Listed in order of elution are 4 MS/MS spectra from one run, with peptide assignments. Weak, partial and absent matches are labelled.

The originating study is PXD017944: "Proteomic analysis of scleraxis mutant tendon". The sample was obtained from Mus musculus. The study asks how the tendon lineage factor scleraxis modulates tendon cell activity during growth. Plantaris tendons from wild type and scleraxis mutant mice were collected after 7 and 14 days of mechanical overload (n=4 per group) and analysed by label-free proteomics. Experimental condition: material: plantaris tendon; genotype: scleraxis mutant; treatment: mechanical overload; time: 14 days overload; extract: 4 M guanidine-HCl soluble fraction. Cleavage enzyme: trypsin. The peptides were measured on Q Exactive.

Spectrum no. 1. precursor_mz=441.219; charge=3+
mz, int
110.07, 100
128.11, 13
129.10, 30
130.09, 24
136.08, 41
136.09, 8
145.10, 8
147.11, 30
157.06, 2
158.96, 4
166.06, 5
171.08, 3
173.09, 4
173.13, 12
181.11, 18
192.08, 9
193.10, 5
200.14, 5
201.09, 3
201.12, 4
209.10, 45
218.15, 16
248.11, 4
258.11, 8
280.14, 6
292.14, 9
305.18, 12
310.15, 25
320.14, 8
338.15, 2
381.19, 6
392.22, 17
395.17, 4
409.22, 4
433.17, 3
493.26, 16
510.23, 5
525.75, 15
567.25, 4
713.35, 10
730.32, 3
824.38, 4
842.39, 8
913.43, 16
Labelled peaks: {"y1 +K": 147.11, "y2 +A": 218.15, "y3 +S": 305.18, "y4 +S": 392.22, "y5 +T": 493.26, "y7 +GY": 713.35, "y8 +E": 842.39, "y9 +A": 913.43, "y10++ +H": 525.75, "b2 +VT": 201.12, "b4 +AH": 409.22, "y1-H2O": 129.10, "y1-NH3": 130.09, "y2-H2O": 200.14, "y8-H2O": 824.38, "a2": 173.13, "int TA-CO": 145.10, "int TA": 173.09, "int AH-CO": 181.11, "int AE": 201.09, "int AH": 209.10, "int AEG": 258.11, "int AHA": 280.14, "int TAH-H2O": 292.14, "int TAH": 310.15, "int HAE-H2O": 320.14, "int HAE": 338.15, "int TAHA": 381.19, "int HAEG": 395.17, "imm(H)": 110.07, "imm(Y)": 136.08}
Possible peptides:
#1 VTAHAEGYTSSAK 99%
Modified residues: none | Molecular formula: C56H88N16O21 | Calculated mass: 1320.6310 Da | Bond coverage: 10 of 12 | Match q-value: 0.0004

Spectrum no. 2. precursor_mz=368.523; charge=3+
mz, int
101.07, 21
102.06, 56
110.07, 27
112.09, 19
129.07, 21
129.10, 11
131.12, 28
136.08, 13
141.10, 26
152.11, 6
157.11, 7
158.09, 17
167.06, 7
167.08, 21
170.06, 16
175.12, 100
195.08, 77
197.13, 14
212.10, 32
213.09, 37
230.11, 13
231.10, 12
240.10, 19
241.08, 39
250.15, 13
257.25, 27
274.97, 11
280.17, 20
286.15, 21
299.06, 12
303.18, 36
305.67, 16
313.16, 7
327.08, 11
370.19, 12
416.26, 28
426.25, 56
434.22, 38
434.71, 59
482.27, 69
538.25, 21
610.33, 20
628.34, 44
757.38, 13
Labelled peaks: no ion series assigned
Possible peptides: unassigned

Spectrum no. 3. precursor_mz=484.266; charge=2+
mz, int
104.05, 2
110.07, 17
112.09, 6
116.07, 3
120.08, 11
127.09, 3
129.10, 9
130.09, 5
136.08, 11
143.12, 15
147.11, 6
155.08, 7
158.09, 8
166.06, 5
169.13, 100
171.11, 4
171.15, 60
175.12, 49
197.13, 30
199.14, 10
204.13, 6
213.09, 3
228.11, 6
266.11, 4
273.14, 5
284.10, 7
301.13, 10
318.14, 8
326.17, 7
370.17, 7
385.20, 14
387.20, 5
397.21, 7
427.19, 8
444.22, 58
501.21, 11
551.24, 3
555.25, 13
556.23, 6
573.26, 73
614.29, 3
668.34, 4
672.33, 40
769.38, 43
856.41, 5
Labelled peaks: {"y1 +R": 175.12, "y3 +PD": 387.20, "y4 +G": 444.22, "y5 +E": 573.26, "y6 +V": 672.33, "y7 +P": 769.38, "y7++": 385.20, "b2 +VV": 199.14, "y1-NH3": 158.09, "y3-NH3": 370.17, "y4-NH3": 427.19, "y5-H2O": 555.25, "y5-NH3": 556.23, "a2": 171.15, "int GP-CO": 127.09, "int GP": 155.08, "int VP-CO": 169.13, "int VP": 197.13, "int PD": 213.09, "int PVE": 326.17, "imm(R-NH3)": 112.09}
Possible peptides:
#1 VVPVEGPDR 99%
Modified residues: none | Molecular formula: C42H70N12O14 | Calculated mass: 966.5134 Da | Bond coverage: 6 of 8 | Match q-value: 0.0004

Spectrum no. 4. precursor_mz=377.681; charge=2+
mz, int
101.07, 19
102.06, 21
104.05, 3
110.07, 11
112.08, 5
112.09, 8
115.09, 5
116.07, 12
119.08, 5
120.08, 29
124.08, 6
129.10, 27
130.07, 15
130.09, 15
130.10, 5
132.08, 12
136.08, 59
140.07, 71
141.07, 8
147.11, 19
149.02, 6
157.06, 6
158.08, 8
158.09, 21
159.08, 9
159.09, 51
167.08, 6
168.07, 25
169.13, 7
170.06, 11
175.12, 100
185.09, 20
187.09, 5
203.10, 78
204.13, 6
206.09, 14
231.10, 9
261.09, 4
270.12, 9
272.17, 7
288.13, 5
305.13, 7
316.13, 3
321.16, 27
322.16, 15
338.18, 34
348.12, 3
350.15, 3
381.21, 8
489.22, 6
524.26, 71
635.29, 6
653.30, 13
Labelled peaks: no ion series assigned
Possible peptides: no reliable match